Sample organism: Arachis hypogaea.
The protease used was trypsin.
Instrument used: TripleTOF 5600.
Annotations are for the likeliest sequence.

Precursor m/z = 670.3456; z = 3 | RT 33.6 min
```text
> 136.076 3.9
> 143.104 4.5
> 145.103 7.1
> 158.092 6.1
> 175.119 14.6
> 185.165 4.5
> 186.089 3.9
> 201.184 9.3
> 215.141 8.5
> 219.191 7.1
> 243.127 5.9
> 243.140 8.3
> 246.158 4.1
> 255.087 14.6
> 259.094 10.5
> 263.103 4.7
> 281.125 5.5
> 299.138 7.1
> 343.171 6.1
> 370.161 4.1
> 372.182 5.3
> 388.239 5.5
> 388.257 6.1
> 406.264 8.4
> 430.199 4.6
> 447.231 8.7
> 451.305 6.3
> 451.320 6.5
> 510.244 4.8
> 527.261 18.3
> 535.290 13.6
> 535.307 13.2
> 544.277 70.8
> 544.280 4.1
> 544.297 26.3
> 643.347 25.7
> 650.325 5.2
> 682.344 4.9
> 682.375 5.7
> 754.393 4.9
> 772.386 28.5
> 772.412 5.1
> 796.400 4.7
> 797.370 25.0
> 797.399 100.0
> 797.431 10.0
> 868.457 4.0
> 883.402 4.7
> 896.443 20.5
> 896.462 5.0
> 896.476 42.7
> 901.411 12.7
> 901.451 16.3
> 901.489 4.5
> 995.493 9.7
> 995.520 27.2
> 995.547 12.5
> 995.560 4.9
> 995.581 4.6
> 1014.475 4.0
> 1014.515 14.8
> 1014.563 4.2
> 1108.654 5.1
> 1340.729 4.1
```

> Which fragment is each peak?
175.119  y1
246.158  y2
447.231  y4
544.280  y5
643.347  y6
772.386  y7
901.451  y8
1014.515  y9
406.264  b1
535.307  b2
682.375  b3
797.399  b4
896.462  b5
995.547  b6
158.092  y1-NH3
343.171  y3-NH3
430.199  y4-NH3
527.261  y5-NH3
754.393  y7-H2O

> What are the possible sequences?
(itraq8)-TEFDVVIEEVPSNAR
Conf.: 99%